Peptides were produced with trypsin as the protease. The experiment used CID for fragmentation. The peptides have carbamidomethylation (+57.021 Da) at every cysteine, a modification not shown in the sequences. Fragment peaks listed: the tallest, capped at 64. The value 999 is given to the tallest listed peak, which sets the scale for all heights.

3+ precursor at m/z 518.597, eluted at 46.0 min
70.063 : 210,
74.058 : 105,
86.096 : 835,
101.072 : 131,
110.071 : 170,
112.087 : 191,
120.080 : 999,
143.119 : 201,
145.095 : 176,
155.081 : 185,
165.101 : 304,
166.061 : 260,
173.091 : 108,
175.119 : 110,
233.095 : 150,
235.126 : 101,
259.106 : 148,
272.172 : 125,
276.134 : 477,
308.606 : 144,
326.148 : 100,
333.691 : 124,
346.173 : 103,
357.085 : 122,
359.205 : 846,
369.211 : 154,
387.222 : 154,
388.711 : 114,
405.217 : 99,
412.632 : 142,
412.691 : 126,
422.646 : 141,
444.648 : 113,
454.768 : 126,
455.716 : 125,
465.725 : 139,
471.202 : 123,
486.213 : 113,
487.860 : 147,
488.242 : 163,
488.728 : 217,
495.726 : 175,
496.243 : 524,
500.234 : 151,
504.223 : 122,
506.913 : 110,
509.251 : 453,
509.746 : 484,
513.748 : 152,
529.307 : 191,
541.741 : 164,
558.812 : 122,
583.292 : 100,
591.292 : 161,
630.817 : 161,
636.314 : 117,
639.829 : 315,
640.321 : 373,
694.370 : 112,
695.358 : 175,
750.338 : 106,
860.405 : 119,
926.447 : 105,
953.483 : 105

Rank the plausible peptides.
FQPHALTDDGISPR [0.99]

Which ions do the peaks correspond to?
imm F: 120.080
y3: 359.205
imm L/I: 86.096
b2: 276.134
y12^2: 639.829
imm P: 70.063
imm R-17: 112.087
y5: 529.307
imm H: 110.071
b10^2: 541.741
y12-18^2: 630.817
y11^2: 591.292
b2-17: 259.106
imm Q: 101.072
b8^2: 455.716
y2: 272.172
b9-18^2: 504.223
y8: 860.405
b6: 694.370
y1: 175.119

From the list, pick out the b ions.
b2, b6, b8 and b10.